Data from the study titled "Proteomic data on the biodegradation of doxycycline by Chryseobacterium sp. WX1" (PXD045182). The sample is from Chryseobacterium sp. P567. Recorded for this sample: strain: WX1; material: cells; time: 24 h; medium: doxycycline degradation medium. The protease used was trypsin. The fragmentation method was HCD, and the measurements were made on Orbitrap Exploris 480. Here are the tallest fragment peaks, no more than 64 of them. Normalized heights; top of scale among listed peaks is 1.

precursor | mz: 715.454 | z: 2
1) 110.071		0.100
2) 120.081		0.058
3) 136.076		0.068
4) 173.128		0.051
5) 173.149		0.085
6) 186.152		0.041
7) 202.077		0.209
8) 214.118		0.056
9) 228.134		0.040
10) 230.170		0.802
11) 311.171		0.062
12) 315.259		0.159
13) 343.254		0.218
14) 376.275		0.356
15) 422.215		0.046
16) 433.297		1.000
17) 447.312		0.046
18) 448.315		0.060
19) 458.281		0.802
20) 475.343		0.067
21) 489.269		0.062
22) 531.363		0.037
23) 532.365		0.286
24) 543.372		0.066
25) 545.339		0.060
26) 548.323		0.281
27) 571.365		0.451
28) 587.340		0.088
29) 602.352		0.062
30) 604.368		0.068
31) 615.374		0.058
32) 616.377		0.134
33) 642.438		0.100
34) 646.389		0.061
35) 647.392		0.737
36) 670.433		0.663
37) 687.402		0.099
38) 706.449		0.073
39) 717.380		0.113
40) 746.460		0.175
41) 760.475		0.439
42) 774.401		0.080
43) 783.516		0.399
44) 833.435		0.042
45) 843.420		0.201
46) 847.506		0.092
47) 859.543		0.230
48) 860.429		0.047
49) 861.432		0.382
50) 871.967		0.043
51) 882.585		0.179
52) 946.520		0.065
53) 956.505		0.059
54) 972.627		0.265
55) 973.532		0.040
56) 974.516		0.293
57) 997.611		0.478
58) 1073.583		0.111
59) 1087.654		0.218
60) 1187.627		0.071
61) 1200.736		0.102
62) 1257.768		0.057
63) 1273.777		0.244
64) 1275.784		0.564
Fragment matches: 376.28 (y1 +K[TMT6plex]), 433.30 (y2 +G), 548.32 (y3 +D), 647.39 (y4 +V), 760.48 (y5 +I), 859.54 (y6 +V), 972.63 (y7 +L), 1087.65 (y8 +D), 343.25 (b1 +[TMT6plex]-L), 458.28 (b2 +D), 571.37 (b3 +L), 670.43 (b4 +V), 783.52 (b5 +I), 882.59 (b6 +V), 997.61 (b7 +D), 315.26 (a1), 543.37 (a3), 642.44 (a4), 706.45 (p-18^2), 230.17 (tag ion)
Interpretation: [TMT6plex]-LDLVIVDGK[TMT6plex], 0.99
Modifications: a TMT 6/10/11-plex tag on the N-terminus and a TMT 6/10/11-plex tag on K9; Intensity explained: 62%; Cleavages seen: 8 of 8; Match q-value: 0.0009; Neutral mass: 1428.893 Da; Termini: one end was not made by the enzyme; Order taken from the database: none